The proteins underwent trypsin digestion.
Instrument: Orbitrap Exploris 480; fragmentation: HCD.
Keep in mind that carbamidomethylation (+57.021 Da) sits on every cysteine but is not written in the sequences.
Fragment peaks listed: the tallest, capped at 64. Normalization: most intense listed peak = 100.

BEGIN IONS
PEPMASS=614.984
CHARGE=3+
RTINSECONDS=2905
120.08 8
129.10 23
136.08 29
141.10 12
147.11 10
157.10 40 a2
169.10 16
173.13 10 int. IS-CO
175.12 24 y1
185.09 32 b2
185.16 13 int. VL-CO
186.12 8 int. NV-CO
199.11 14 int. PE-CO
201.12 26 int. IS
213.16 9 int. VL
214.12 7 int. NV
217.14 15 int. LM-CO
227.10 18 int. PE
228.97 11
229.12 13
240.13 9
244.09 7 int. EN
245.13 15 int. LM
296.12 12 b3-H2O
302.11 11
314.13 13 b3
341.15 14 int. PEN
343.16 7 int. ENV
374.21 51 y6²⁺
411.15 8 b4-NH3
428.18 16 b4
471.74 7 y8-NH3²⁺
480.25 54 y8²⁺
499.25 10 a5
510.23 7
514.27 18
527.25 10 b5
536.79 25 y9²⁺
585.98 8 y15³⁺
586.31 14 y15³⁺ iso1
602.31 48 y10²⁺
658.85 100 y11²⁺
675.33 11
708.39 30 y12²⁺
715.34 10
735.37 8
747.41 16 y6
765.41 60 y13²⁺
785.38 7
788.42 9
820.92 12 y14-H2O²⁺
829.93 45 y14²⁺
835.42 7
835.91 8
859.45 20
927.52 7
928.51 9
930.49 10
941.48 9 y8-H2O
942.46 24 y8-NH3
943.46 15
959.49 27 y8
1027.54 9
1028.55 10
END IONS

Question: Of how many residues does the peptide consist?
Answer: It contains 16 residues.

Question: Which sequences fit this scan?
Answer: SPENVLMIPDSEISRR (confidence 0.99)